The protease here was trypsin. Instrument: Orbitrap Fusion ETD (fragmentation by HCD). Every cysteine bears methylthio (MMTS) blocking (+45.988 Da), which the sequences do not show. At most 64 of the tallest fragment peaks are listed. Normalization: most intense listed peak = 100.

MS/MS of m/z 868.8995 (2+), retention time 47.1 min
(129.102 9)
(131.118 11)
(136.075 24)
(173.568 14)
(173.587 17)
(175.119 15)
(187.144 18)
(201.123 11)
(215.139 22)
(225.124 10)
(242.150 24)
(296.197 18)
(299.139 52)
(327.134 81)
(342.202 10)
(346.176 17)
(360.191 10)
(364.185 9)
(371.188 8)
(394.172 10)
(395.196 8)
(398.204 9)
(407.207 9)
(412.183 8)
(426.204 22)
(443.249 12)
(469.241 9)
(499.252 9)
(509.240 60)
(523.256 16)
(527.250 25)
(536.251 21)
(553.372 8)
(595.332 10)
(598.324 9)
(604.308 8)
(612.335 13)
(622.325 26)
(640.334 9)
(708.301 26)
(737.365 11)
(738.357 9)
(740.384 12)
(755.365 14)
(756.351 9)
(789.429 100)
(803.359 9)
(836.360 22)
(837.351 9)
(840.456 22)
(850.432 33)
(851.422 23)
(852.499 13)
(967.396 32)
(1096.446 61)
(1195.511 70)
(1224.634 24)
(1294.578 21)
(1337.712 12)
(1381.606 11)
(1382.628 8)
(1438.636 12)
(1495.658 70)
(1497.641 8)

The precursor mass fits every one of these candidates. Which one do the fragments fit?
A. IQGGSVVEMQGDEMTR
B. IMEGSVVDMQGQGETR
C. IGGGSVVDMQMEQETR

A; IQGGSVVEMQGDEMTR. Matched b and y ions stand at 13 for A, 1 for B and 1 for C.

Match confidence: 99%
Peak identities: {"175.12": "y(1)", "225.12": "b(2)-NH3", "242.15": "b(2)", "407.21": "y(3)", "426.20": "b(5)-NH3", "536.25": "y(4)", "708.30": "y(6)", "803.36": "y(15)-H2O++", "836.36": "y(7)", "967.40": "y(8)", "1096.45": "y(9)", "1195.51": "y(10)", "1294.58": "y(11)", "1381.61": "y(12)", "1438.64": "y(13)", "1495.66": "y(14)"}